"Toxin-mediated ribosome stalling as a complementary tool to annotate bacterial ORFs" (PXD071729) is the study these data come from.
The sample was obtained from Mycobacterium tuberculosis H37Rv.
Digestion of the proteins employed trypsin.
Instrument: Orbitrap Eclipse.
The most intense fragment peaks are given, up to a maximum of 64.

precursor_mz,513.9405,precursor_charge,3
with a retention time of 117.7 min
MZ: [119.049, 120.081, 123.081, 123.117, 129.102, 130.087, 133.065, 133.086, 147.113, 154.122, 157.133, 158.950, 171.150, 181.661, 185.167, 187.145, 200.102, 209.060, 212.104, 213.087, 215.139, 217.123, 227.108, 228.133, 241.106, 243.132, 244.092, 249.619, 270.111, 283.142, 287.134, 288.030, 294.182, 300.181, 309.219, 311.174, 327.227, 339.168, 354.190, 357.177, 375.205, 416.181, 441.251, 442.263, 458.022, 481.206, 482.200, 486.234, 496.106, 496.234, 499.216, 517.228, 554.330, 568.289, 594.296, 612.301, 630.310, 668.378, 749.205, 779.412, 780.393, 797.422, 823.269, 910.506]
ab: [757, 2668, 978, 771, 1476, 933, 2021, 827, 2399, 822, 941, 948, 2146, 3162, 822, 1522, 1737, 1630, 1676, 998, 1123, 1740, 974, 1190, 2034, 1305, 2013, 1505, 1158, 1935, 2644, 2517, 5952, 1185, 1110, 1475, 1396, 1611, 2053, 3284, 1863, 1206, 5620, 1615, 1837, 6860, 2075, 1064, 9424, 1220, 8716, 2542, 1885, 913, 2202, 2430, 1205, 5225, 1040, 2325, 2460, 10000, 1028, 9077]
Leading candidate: ESAQTLLENLFFK [secure]
Modifications: none | Formula: C71H110N16O22 | Theoretical neutral mass: 1538.7981 Da | Precursor error: +1.0 ppm | Intensity explained: 57% | Protein match: DNA-directed RNA polymerase subunit beta (rpoB, P9WGY9) | Location: 290-302 | Species: Mycobacterium tuberculosis | Observed mass: 1538.800 Da
Fragment annotation: 120.081 is Imm-F, 129.102 is y1-H2O, 130.087 is y1-NH3, 147.113 is y1, 187.145 is internal TL-CO, 200.102 is internal AQ, 215.139 is internal TL, 228.133 is internal NL, 243.132 is internal LE, 244.092 is internal EN, 270.111 is b3-H2O, 287.134 is internal SAQ, 294.182 is y2, 339.168 is internal LEN-H2O, 357.177 is internal LEN, 375.205 is internal NLF, 416.181 is b4, 441.251 is y3, 499.216 is b5-H2O, 517.228 is b5, 554.330 is y4, 612.301 is b6-H2O, 630.310 is b6, 668.378 is y5, 779.412 is y6-H2O, 780.393 is y6-NH3, 797.422 is y6, 910.506 is y7